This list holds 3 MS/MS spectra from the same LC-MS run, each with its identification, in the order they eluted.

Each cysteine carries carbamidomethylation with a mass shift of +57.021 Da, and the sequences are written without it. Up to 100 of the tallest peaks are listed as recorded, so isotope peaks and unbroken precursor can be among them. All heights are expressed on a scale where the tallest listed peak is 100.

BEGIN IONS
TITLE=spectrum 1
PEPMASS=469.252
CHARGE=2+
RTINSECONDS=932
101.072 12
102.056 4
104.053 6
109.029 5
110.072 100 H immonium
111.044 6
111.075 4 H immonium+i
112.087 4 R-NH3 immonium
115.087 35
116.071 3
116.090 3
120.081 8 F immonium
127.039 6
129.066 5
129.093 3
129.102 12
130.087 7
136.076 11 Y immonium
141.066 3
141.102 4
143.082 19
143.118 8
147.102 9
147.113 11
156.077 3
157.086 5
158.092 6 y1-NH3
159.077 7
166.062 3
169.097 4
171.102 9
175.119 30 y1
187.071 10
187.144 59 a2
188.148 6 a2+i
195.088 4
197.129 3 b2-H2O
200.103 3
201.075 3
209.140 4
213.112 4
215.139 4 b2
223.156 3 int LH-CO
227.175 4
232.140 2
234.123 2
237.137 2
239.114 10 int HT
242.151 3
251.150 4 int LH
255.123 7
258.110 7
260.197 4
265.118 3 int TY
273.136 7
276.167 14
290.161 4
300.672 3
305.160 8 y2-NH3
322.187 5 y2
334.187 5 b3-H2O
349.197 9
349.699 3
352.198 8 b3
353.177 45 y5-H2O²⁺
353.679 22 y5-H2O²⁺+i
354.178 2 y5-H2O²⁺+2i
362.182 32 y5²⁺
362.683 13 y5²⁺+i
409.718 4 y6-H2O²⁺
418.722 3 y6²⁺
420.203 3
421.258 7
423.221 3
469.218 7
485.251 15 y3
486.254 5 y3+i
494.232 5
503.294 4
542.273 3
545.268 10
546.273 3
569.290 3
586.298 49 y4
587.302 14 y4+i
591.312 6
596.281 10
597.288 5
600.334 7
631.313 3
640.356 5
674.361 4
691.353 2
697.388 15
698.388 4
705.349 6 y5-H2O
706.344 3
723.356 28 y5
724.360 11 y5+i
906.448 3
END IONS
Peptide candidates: {"TLHTYFR": "99%"}

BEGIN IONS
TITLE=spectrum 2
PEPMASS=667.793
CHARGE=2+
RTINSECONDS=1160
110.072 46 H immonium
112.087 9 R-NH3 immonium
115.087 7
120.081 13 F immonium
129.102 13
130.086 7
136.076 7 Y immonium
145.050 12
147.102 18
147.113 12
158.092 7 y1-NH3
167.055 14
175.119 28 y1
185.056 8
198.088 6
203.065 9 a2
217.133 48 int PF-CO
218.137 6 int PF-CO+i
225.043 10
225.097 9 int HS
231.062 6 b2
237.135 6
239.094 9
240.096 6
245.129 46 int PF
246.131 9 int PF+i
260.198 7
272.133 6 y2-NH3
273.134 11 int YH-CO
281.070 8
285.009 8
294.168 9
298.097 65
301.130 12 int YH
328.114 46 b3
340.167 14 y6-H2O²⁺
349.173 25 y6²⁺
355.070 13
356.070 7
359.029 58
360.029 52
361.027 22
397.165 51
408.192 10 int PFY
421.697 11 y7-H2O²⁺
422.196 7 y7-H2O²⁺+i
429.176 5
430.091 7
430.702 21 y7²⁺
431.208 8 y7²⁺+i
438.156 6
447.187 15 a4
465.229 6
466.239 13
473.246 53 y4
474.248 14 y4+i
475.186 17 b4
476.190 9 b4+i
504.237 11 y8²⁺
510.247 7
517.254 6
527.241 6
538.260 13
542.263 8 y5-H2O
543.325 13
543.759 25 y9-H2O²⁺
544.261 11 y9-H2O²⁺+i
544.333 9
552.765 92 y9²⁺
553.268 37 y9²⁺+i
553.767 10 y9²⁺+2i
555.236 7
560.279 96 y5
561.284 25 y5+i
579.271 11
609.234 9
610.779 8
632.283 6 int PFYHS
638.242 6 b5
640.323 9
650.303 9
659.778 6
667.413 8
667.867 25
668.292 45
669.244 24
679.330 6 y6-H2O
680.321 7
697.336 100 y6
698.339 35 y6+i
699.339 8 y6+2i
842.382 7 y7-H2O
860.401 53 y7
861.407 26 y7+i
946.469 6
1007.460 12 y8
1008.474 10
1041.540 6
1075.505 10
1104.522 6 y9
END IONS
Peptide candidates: {"DDPFYHSPSNR": "99%"}

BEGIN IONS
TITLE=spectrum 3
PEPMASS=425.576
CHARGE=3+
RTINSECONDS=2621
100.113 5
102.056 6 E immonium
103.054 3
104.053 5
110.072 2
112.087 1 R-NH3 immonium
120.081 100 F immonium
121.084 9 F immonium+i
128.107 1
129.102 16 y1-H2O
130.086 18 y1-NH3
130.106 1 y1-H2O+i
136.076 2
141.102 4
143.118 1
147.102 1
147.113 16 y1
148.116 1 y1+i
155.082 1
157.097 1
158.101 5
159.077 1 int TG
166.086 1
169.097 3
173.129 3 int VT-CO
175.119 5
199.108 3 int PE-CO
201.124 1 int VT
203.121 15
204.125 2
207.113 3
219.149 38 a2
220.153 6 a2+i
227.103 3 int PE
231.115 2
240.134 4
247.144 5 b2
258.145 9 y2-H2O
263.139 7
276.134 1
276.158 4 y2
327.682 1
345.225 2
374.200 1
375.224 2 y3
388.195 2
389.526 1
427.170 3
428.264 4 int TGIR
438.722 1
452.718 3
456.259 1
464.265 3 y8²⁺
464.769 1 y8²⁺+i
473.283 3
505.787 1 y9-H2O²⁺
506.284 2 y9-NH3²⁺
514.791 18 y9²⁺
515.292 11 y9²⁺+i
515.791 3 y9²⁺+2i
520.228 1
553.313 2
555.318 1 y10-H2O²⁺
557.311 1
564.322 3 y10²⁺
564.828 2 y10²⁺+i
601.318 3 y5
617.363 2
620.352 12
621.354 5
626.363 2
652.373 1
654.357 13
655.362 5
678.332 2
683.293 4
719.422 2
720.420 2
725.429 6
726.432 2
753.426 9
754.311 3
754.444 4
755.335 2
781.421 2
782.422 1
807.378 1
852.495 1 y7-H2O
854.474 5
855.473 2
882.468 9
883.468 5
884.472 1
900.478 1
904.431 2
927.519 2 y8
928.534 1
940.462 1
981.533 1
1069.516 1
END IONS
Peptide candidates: {"FVTGIRPEVEK": "99%"}

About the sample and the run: The sample is from Chlamydomonas reinhardtii. Recorded for this sample: strain: 21gr (CC-1690, mt+); genotype: wild type; material: cilia. Digested with trypsin. For these measurements the instrument was Q Exactive HF and fragmentation was done by HCD.